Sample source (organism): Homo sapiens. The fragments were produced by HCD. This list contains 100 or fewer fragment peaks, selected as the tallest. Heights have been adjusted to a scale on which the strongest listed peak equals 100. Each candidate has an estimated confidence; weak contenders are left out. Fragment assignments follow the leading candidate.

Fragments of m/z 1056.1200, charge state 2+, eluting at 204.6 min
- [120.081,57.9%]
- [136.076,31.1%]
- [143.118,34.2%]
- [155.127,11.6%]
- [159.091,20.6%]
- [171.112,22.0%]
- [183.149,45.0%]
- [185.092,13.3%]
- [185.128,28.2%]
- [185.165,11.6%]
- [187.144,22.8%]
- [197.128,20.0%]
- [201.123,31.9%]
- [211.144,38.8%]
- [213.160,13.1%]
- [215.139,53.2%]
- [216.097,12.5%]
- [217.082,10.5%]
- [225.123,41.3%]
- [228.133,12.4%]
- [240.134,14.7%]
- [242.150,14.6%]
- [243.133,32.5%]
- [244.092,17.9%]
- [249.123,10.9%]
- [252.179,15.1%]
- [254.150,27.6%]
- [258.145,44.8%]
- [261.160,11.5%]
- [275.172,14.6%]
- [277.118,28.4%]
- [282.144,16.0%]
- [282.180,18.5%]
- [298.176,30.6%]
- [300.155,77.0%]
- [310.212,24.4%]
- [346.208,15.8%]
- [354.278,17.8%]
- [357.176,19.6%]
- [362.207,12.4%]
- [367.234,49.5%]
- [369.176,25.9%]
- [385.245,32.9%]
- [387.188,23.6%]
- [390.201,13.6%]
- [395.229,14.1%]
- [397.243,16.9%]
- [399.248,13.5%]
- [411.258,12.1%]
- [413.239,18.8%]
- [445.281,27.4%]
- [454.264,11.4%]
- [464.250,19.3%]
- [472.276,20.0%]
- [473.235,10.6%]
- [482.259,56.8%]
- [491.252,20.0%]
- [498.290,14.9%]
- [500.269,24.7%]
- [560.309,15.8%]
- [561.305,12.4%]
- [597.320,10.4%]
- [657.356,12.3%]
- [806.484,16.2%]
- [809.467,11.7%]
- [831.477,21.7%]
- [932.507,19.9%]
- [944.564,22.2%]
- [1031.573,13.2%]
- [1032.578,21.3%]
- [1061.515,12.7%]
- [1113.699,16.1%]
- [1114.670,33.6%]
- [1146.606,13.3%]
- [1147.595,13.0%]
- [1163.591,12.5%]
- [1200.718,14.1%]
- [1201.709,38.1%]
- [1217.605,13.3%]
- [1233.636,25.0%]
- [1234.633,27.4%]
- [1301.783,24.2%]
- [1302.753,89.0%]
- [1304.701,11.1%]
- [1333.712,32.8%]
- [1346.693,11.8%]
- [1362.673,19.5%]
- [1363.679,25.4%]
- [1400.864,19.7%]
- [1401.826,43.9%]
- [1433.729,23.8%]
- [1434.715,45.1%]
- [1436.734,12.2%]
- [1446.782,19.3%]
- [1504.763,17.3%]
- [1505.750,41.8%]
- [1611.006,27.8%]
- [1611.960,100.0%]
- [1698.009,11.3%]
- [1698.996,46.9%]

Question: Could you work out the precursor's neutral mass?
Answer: It is 2110.225 Da, since (m/z − 1.00728) × 2 gives that value.

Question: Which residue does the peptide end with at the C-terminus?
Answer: K (lysine).

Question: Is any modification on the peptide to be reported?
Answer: Negative.

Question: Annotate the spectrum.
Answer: 201.12 y2-NH3, 215.14 a2, 225.12 b2-H2O, 242.15 int LAG, 243.13 b2, 258.15 y3-NH3, 275.17 y3, 282.14 b3-H2O, 298.18 int ISP, 300.16 b3, 310.21 int PIV, 346.21 y4, 385.25 a4, 395.23 b4-H2O, 397.24 int SPIV, 411.26 int ISPI, 413.24 b4, 472.28 a5, 482.26 b5-H2O, 498.29 int PIVTS, 500.27 b5, 597.32 b6, 806.48 y16²⁺, 809.47 b8, 831.48 y8, 944.56 y9, 1114.67 y11, 1201.71 y12, 1302.75 y13, 1401.83 y14, 1611.96 y16, 1699.00 y17

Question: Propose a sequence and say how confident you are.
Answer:
1. ELGISPIVTSGLIMQLLAGAK [0.90]

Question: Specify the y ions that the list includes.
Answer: y3, y4, y8, y9, y11, y12, y13, y14, y16 and y17.

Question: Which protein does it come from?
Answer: Protein transport protein Sec61 subunit alpha isoform 2 (SEC61A2, Q9H9S3), residues 78 to 98 (other genes whose proteins hold it: 1).